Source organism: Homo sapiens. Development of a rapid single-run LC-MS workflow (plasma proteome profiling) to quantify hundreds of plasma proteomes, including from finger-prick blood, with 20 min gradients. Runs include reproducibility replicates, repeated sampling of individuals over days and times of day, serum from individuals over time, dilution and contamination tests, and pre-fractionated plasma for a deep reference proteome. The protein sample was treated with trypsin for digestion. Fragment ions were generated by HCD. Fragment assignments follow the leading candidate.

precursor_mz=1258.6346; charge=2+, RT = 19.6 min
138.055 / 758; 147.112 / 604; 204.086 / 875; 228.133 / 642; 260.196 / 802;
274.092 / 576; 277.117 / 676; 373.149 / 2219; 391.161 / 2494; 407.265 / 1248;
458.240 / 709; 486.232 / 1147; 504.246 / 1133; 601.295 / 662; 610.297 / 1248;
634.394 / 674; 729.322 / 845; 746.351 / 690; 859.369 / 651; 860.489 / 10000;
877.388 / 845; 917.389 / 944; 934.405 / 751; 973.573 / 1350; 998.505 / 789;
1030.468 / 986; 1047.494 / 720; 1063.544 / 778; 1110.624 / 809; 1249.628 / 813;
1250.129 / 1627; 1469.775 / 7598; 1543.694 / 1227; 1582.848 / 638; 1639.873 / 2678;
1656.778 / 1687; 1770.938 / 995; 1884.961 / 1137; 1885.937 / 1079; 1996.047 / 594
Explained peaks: 147.112 [y1], 228.133 [internal-NL], 260.196 [y2], 277.117 [b2], 373.149 [b3-H2O], 391.161 [b3], 407.265 [y3], 486.232 [b4-H2O], 504.246 [b4], 601.295 [internal-PENLF], 610.297 [internal-PDFHI], 634.394 [y5], 729.322 [b6-NH3], 746.351 [b6], 859.369 [b7-H2O], 860.489 [y7], 877.388 [b7], 917.389 [b8-NH3], 934.405 [b8], 973.573 [y8], 998.505 [y17-NH3++], 1030.468 [b9-NH3], 1047.494 [b9], 1063.544 [y18++], 1110.624 [y9], 1249.628 [p-H2O++], 1250.129 [p-NH3++], 1469.775 [y12], 1543.694 [b13], 1582.848 [y13], 1639.873 [y14], 1656.778 [b14], 1770.938 [y15], 1884.961 [y16]
Shortlist:
* EFNLQNMGLPDFHIPENLFLK | 99%
Mods: none | Error: -0.9 ppm | Observed mass: 2515.255 Da | Residues whose order the peaks leave open: E1-F2, P10-F12, P15-E16, N17-L18